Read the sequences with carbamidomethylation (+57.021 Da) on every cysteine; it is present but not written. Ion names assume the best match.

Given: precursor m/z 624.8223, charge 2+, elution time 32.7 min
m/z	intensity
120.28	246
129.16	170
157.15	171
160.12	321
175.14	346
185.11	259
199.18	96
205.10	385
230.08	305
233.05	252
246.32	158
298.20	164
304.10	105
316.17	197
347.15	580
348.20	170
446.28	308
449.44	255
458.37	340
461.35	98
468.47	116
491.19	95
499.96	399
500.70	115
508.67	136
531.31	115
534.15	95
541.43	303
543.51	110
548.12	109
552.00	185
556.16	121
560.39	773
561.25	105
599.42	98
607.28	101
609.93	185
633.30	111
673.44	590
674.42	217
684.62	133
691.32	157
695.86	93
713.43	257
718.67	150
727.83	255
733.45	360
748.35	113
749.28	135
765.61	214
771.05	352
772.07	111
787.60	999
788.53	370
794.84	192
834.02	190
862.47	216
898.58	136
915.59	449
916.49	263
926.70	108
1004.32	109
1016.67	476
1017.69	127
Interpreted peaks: [(175.14, "y1 +R"), (246.32, "y2 +A"), (347.15, "y3 +T"), (446.28, "y4 +V"), (560.39, "y5 +N"), (673.44, "y6 +L"), (787.60, "y7 +N"), (915.59, "y8 +Q"), (458.37, "y8++"), (1016.67, "y9 +T"), (233.05, "b2 +MT"), (157.15, "y1-H2O"), (316.17, "b3-H2O"), (205.10, "a2"), (561.25, "y5 M+1"), (674.42, "y6 M+1"), (788.53, "y7 M+1"), (916.49, "y8 M+1"), (1017.69, "y9 M+1")]
Top candidate: MTTQNLNVTAR
Chance of being right: 0.99
Other contenders: none in contention
Modified residues: none
Elemental formula: C50H89N17O18S
Mass error: +0.7 ppm
Matched intensity: 47%
Bond coverage: 9 of 10
Protein: Uncharacterized protein (BK022_10285, A0A1S1P6N6)
Position in protein: 1-11
Residues whose order the peaks leave open: M1-T2

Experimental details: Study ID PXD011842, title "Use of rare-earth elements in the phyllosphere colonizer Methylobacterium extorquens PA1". The analysed material came from Methylorubrum extorquens PA1. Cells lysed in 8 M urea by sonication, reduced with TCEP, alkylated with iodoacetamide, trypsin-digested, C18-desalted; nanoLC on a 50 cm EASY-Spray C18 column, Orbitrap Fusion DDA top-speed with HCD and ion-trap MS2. The sample: strain: PA1; material: bacterial cells. Digestion enzyme: trypsin. Instrument: Orbitrap Fusion (fragmentation by HCD). MS2 resolution: low (0.5 m/z tolerance).